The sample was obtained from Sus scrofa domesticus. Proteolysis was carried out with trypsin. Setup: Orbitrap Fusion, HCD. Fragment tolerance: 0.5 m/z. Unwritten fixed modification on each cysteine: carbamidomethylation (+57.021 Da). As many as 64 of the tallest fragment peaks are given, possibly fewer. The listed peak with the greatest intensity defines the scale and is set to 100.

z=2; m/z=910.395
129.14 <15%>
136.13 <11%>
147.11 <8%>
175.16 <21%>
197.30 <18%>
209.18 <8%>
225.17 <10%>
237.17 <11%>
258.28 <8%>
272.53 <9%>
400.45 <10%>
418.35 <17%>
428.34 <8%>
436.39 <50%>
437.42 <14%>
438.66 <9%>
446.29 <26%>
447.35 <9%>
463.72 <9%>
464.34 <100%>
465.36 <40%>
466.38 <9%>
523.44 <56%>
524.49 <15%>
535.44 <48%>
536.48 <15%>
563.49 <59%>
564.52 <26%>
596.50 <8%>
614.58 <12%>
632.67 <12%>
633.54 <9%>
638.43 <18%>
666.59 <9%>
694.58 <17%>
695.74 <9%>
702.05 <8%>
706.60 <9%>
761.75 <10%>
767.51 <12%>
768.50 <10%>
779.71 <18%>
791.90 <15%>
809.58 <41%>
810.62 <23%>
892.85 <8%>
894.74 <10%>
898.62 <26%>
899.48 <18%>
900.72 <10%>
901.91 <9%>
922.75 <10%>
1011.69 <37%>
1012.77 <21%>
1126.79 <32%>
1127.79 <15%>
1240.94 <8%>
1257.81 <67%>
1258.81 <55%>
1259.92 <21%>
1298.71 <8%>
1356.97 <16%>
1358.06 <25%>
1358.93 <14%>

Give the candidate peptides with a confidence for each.
[-17.0265]-QQSHVMDIMEDSFNR
Conf.: firm, 99%

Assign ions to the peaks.
y1+ at 175.16, y3+ at 436.39, y4+ at 523.44, y5+ at 638.43, y6+ at 767.51, y7+ at 898.62, y8+ at 1011.69, y9+ at 1126.79, y10+ at 1257.81, y11+ at 1356.97, b4+ at 464.34, b5+ at 563.49, b6+ at 694.58, b7+ at 809.58, b8+ at 922.75, y3-H2O+ at 418.35, b4-H2O+ at 446.29, a5+ at 535.44, a6+ at 666.59, y3+ iso1 at 437.42, b4+ iso1 at 465.36, y4+ iso1 at 524.49, b5+ iso1 at 564.52, b6+ iso1 at 695.74, b7+ iso1 at 810.62, y7+ iso1 at 899.48, y8+ iso1 at 1012.77, y9+ iso1 at 1127.79, y10+ iso1 at 1258.81